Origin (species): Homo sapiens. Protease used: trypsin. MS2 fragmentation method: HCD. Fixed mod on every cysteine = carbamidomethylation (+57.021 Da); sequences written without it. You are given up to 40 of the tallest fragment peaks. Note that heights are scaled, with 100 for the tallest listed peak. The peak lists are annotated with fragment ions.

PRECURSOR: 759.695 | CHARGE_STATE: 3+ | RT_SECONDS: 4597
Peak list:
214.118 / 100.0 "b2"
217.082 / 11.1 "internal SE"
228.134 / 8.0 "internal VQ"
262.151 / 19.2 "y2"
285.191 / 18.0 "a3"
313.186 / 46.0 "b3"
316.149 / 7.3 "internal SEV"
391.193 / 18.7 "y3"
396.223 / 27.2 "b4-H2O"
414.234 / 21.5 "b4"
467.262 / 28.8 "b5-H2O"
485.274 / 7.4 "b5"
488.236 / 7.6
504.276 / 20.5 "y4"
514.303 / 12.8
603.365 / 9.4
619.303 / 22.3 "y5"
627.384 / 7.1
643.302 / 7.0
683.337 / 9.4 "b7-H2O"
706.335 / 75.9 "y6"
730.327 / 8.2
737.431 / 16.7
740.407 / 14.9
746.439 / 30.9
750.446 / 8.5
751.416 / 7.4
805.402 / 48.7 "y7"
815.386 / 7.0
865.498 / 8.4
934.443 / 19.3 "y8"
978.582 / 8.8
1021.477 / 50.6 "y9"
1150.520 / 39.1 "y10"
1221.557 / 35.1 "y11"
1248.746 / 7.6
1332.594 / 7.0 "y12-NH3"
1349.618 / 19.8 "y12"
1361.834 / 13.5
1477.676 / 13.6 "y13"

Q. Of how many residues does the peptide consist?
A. Peptide length = 21 residues.

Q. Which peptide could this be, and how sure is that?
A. (+43.01)-VAVTASEVQQAESEVSDIESR [0.99]

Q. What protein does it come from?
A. Melanophilin (MLPH, Q9BV36), residues 469 to 489.